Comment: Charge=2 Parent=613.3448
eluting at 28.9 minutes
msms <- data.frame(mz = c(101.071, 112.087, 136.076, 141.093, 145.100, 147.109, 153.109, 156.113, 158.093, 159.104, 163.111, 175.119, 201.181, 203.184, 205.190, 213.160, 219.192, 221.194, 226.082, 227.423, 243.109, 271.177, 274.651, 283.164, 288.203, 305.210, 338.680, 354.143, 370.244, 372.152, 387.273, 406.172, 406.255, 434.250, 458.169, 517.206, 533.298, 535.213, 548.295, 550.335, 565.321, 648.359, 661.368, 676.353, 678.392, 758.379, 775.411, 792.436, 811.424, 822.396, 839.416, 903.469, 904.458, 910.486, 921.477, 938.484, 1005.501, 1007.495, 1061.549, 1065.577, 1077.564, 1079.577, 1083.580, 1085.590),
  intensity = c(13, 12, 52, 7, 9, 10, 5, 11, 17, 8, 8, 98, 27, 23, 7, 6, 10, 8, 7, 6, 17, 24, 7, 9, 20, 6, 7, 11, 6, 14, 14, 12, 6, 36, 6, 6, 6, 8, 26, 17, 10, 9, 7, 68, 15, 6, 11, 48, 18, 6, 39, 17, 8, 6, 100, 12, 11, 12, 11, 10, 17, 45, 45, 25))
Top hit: (itraq8)-ENQYVLR
Probability correct: 0.99
Modified residues: an iTRAQ 8-plex tag on the N-terminus; Precursor error: -1.5 ppm; Explained intensity: 54%; Bonds covered: 6 of 6; From protein: Laminin subunit alpha-4 (LAMA4, A0A452FAG1); Position in protein: 329-335; Species: Capra hircus; Observed mass: 1224.675 Da; Order not fixed by the main ion series: none
Peak assignments:
* 101.071 = imm. Q
* 112.087 = imm. R-17
* 136.076 = imm. Y
* 158.093 = y1-17
* 175.119 = y1
* 213.160 = int(VL)
* 243.109 = int(NQ)
* 271.177 = y2-17
* 288.203 = y2
* 305.210 = intact tag
* 370.244 = y3-17
* 387.273 = y3
* 406.172 = int(NQY)
* 406.255 = a1
* 434.250 = b1
* 533.298 = y4-17
* 548.295 = b2
* 550.335 = y4
* 648.359 = a3
* 661.368 = y5-17
* 676.353 = b3
* 678.392 = y5
* 775.411 = y6-17
* 792.436 = y6
* 811.424 = a4
* 822.396 = b4-17
* 839.416 = b4
* 910.486 = a5
* 938.484 = b5

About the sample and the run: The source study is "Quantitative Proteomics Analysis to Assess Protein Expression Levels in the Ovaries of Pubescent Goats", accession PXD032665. The sample originates from Capra hircus. Ovarian proteins extracted, trypsin digested, iTRAQ labelled and pooled; Easy-nLC 1200 C18 nano-LC (60 min gradient) coupled to Orbitrap Exploris 480, nano-ESI positive, data-dependent acquisition with HCD. The protease used was trypsin.